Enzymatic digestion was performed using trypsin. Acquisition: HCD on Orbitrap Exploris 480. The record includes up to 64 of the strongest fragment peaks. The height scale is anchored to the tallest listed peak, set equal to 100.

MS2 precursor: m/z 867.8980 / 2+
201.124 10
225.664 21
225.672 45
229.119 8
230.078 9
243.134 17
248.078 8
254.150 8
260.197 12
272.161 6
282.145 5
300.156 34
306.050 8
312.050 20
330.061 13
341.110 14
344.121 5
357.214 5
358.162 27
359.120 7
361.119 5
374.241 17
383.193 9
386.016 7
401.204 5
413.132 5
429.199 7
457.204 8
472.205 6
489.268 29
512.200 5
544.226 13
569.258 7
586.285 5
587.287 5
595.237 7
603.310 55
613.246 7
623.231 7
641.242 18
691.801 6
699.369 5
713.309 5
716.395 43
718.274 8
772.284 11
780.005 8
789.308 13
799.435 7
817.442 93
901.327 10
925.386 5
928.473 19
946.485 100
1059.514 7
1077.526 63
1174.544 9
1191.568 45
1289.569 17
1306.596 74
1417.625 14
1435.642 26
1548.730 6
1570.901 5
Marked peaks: y8 at 946.485; y7 at 817.442; y11 at 1306.596; y9 at 1077.526; y5 at 603.310; y10 at 1191.568; y6 at 716.395; b3 at 300.156; y4 at 489.268; internal DLE at 358.162; y12 at 1435.642; y8-H2O at 928.473; b6-NH3 at 641.242; internal LE at 243.134; y11-NH3 at 1289.569; y3 at 374.241; y12-H2O at 1417.625; internal EDN-H2O at 341.110; b5 at 544.226; b7 at 789.308; y2 at 260.197; b7-NH3 at 772.284; b8-NH3 at 901.327; internal DL-CO at 201.124; y10-NH3 at 1174.544; internal DN at 230.078; internal DL at 229.119; internal LNDN at 457.204; internal EDN at 359.120; y9-H2O at 1059.514; b4 at 429.199; y7-H2O at 799.435; a3 at 272.161; internal LEDN at 472.205; y13 at 1548.730; internal DNM at 361.119; y3-NH3 at 357.214; a4 at 401.204; b3-H2O at 282.145; internal NDN at 344.121; y6-NH3 at 699.369; y10-H2O++ at 587.287; y5-NH3 at 586.285
Possible peptides:
1) ADLEDNMETLNDNLK: confident, 99%
Formula: C70H115N19O30S; Precursor error: +2.1 ppm; Matched intensity: 81%; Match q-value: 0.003; Observed mass: 1733.781 Da; Order not fixed by the main ion series: A1-D2, L14-K15